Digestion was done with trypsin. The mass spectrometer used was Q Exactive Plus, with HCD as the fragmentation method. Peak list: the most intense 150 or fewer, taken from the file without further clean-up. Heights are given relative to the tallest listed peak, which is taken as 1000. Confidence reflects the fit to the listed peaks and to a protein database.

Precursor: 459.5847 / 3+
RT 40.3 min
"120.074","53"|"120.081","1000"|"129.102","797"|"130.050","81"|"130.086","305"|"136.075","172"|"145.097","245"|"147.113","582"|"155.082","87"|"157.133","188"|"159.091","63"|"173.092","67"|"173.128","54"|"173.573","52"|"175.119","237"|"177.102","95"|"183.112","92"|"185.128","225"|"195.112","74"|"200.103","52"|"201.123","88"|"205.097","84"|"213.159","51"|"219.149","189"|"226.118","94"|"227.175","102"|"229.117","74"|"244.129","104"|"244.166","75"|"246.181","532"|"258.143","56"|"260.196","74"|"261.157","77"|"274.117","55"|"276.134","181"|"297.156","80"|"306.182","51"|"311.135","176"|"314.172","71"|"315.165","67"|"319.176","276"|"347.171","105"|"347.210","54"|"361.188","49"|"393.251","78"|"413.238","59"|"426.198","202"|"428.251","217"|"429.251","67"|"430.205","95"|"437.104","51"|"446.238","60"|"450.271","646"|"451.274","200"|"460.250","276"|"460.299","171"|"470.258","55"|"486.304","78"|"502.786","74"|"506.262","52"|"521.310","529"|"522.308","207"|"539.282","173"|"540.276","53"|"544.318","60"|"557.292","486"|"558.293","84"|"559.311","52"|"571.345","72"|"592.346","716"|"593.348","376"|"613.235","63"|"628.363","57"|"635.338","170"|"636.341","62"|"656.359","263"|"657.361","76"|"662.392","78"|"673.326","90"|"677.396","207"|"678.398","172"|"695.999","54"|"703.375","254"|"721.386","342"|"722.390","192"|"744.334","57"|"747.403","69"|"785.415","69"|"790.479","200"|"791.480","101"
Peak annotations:
- y1 +K, 147.113
- y2 +V, 246.181
- y3 +F, 393.251
- y4 +G, 450.271
- y5 +A, 521.310
- y5^2, 261.157
- y6 +A, 592.346
- y7 +E, 721.386
- b2 +DK, 244.129
- b3 +A, 315.165
- b4 +L, 428.251
- b5 +E, 557.292
- b6 +V, 656.359
- b7 +E, 785.415
- y1-H2O, 129.102
- y1-NH3, 130.086
- y7-H2O, 703.375
- b2-H2O, 226.118
- b3-H2O, 297.156
- b5-H2O, 539.282
- b5-NH3, 540.276
- a6, 628.363
- internal-AL-CO, 157.133
- internal-GF-CO, 177.102
- internal-AL, 185.128
- internal-AAG, 200.103
- internal-EV-CO, 201.123
- internal-GF, 205.097
- internal-EV, 229.117
- internal-AGF, 276.134
- internal-ALE, 314.172
- internal-AAGF, 347.171
- internal-ALEV, 413.238
- F immonium, 120.081
- b4 isotope, 429.251
- y4 isotope, 451.274
- y5 isotope, 522.308
- b5 isotope, 558.293
- y6 isotope, 593.348
- b6 isotope, 657.361
- y7 isotope, 722.390
ID: DKALEVEAAGFVK (high)
Modified residues: none | Precursor error: -1.8 ppm | Intensity explained: 66% | Cleavages seen: 11 of 12 | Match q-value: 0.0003 | Neutral mass: 1375.732 Da | Order taken from the database: D1-K2